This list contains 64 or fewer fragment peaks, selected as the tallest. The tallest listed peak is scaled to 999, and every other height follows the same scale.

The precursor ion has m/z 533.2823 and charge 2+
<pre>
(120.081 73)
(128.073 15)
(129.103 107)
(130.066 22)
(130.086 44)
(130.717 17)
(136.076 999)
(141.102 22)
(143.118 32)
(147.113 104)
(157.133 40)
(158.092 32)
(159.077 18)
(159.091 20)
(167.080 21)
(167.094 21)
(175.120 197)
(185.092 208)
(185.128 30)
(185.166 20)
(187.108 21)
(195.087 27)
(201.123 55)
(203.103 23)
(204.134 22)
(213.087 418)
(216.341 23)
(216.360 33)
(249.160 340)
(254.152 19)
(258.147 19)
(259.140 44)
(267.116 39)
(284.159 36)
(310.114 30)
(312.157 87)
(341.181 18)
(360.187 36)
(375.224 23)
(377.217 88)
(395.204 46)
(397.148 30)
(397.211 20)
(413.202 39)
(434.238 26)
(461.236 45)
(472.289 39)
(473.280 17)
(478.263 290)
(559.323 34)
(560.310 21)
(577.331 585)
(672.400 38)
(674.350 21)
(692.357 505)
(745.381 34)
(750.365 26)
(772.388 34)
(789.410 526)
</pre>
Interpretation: LYPDVTTTR, confident
Mods: none | Monoisotopic mass: 1064.5502 Da | Error: -0.2 ppm | Explained intensity: 80% | Bond coverage: 6 of 8 | From protein: Putative gluconeogenesis factor (PMI0609, B4ESU9) | Organism: Proteus mirabilis | Observed mass: 1064.550 Da | Order not shown by the fragments: L1-Y2
Peak labels:
<pre>
(120.081 73) = n/a
(128.073 15) = n/a
(129.103 107) = n/a
(130.066 22) = n/a
(130.086 44) = n/a
(130.717 17) = n/a
(136.076 999) = Imm-Y
(141.102 22) = n/a
(143.118 32) = n/a
(147.113 104) = n/a
(157.133 40) = n/a
(158.092 32) = y1-17
(159.077 18) = n/a
(159.091 20) = n/a
(167.080 21) = n/a
(167.094 21) = n/a
(175.120 197) = y1
(185.092 208) = internal-PD-28
(185.128 30) = n/a
(185.166 20) = n/a
(187.108 21) = n/a
(195.087 27) = n/a
(201.123 55) = internal-VT
(203.103 23) = internal-TT
(204.134 22) = n/a
(213.087 418) = internal-PD
(216.341 23) = n/a
(216.360 33) = n/a
(249.160 340) = a2
(254.152 19) = n/a
(258.147 19) = n/a
(259.140 44) = b2-18
(267.116 39) = n/a
(284.159 36) = n/a
(310.114 30) = n/a
(312.157 87) = internal-PDV
(341.181 18) = n/a
(360.187 36) = y3-17
(375.224 23) = n/a
(377.217 88) = y3
(395.204 46) = y7^2+
(397.148 30) = n/a
(397.211 20) = n/a
(413.202 39) = internal-PDVT
(434.238 26) = n/a
(461.236 45) = y4-17
(472.289 39) = n/a
(473.280 17) = n/a
(478.263 290) = y4
(559.323 34) = y5-18
(560.310 21) = y5-17
(577.331 585) = y5
(672.400 38) = n/a
(674.350 21) = y6-18
(692.357 505) = y6
(745.381 34) = n/a
(750.365 26) = n/a
(772.388 34) = b7-18
(789.410 526) = y7
</pre>

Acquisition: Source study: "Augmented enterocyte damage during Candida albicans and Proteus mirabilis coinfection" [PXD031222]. Species in the dataset: Candida albicans and Proteus mirabilis HI4320. The sample: strain: HI4320; medium: KBM cell culture medium; treatment: none (unconditioned medium); time: 5 h. Digestion was done with trypsin. MS instrument: Q Exactive HF.